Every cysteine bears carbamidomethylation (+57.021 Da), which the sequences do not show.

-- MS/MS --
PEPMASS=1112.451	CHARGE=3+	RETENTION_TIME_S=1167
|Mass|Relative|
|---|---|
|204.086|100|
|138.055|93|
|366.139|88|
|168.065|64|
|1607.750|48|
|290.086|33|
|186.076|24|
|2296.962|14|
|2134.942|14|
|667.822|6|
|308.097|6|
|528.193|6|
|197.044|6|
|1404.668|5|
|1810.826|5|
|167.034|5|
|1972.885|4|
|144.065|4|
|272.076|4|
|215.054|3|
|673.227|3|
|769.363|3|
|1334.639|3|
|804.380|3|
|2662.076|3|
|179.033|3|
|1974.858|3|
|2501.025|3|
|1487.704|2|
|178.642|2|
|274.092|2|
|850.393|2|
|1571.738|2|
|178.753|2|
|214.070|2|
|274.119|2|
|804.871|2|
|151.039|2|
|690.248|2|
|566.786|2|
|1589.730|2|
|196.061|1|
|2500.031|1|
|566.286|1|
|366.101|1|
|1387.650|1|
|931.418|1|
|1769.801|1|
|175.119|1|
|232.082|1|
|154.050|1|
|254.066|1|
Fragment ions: none
Sequences that fit: no peptide assigned

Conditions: Derived from Homo sapiens. The sample: strain: HEK293T; material: recombinant protein purified from conditioned medium; genotype: POGLUT2 and POGLUT3 double knockout; protein: FBN2 N-terminal fragment. Cleaved with trypsin. Instrument = Q Exactive; fragmentation = HCD.